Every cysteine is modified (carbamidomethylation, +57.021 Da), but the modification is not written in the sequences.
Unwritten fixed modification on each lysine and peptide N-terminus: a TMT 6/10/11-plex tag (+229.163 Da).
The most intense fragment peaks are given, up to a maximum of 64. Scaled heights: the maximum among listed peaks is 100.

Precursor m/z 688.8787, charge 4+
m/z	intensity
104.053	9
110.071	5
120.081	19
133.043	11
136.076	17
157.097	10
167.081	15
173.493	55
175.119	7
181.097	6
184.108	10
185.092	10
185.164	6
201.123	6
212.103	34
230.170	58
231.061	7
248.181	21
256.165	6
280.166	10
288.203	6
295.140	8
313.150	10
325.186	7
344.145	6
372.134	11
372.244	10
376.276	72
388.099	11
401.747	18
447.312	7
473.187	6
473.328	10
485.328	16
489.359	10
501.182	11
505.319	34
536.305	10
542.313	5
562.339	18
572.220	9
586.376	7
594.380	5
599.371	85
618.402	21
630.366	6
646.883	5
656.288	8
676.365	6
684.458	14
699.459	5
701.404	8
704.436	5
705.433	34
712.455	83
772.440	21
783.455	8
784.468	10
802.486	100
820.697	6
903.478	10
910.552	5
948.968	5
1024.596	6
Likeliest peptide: AALNLPTNVEDVCPNIPSLEK, probability 0.99
Chemical formula: C115[13C]8H204N28[15N]2O38S
Monoisotopic mass: 2751.4883 Da
Error: -0.9 ppm
Ion assignments:
- y1, 376.28
- y2, 505.32
- y3, 618.40
- y4, 705.43
- y5, 802.49
- y5 2+, 401.75
- b2, 372.24
- b3, 485.33
- b4, 599.37
- b5, 712.46
- b7, 910.55
- b8, 1024.60
- y5-H2O, 784.47
- a5, 684.46
- internal PS-CO, 157.10
- internal PS-H2O, 167.08
- internal PN-CO, 184.11
- internal PS, 185.09
- internal SL, 201.12
- internal PN, 212.10
- internal PTN-H2O, 295.14
- internal PTN, 313.15
- internal NLP, 325.19
- internal VED, 344.15
- internal CPN, 372.13
- internal PTNVED, 656.29
- imm C(cam), 133.04
- intact tag, 230.17

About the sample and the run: Material from Sus scrofa domesticus was analysed. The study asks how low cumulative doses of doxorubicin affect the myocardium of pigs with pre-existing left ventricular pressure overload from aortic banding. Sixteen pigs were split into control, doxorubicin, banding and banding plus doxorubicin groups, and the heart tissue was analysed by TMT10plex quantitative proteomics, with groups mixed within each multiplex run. Enzymatic digestion was performed using trypsin. Spectra were recorded on Orbitrap Fusion using HCD fragmentation.